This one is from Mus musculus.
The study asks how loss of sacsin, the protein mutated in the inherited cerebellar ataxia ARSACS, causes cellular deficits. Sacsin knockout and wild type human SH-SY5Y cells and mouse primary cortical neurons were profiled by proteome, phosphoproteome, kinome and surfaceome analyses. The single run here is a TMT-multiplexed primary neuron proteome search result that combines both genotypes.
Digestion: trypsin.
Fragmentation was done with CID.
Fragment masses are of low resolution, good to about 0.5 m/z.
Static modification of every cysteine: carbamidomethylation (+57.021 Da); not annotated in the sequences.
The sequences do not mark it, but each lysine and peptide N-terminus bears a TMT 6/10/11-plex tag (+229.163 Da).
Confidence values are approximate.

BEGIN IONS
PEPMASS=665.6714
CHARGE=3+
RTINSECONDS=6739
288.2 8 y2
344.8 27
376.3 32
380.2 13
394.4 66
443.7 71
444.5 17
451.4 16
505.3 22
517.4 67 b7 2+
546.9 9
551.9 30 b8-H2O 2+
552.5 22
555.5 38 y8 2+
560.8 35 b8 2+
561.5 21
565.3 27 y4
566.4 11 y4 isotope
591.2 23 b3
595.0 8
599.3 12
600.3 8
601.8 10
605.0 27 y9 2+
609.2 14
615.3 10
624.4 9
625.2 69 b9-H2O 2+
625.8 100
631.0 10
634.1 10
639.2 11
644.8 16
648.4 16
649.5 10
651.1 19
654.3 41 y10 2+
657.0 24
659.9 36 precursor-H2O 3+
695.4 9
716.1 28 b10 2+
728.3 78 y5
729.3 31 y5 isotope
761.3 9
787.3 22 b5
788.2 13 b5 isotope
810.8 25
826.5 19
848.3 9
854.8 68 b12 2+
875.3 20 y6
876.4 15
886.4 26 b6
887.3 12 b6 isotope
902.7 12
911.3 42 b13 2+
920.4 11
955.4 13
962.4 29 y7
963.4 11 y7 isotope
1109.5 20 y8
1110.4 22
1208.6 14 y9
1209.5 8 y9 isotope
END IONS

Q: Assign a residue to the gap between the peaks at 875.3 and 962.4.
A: The gap comes to 87.1. The residue that fits is serine (S), residue mass 87.0.

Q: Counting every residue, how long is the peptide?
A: It has 14 residues.

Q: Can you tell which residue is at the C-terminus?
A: R, arginine.

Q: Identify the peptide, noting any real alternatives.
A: SCNPVVFSFYNYLR
Match confidence: almost certain, 99%
Lower-ranked matches: none found